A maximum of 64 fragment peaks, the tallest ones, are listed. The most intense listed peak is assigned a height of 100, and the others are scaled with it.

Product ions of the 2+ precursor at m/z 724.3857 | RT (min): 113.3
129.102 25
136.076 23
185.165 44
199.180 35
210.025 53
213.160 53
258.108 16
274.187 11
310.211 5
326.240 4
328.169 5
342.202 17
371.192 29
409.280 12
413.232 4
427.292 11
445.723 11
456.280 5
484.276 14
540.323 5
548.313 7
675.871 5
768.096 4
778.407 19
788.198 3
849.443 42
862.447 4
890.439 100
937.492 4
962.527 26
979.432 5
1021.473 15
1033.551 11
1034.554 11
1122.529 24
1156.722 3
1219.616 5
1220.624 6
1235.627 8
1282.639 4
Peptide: VILTMPASMSIER
ID confidence: 90%
Error: -0.4 ppm
Protein: Bifunctional L-3-cyanoalanine synthase/cysteine synthase (cysl-2, O45679)
Taxon: Caenorhabditis elegans
Interpreted peaks: 890.439: y8, 445.723: y8(2+), 1021.473: y9, 1122.529: y10, 213.160: b2, 326.240: b3, 427.292: b4, 409.280: b4-H2O, 540.323: b5-H2O, 185.165: a2
Another precursor seems to contribute: LLDAAIATEPLYR, charge 2, m/z 723.40; its peaks: 342.202: b3, 484.276: b5, 778.407: y6, 849.443: y7, 962.527: y8

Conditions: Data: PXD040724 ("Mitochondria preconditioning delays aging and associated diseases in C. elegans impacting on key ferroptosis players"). organism=Caenorhabditis elegans. The sample: material: whole worms; extract: tryptic digest of worm lysate. The peptides result from digestion with trypsin. Which instrument? Q Exactive.